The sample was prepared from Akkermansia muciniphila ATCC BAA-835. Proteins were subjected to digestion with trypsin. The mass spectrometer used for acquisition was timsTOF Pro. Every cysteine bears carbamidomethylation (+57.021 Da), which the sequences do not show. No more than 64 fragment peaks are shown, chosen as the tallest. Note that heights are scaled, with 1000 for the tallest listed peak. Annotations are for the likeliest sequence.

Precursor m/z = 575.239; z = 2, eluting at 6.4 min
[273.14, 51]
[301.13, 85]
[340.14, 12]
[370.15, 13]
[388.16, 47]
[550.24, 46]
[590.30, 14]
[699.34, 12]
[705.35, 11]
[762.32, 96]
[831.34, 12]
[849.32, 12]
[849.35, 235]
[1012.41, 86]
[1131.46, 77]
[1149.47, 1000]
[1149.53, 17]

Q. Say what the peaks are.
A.
m/z 550.24: y4
m/z 762.32: y6 +PD
m/z 849.35: y7 +S
m/z 1012.41: y8 +Y
m/z 301.13: b2 +HY
m/z 388.16: b3 +S
m/z 831.34: y7-18
m/z 370.15: b3-18
m/z 273.14: a2
m/z 1149.47: p

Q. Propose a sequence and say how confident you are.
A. HYSPDTNCR (99%)

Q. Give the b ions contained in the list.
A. b2 and b3.

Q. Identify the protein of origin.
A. site-specific DNA-methyltransferase (adenine-specific) (Amuc_1521, B2ULF5), residues 622 to 630.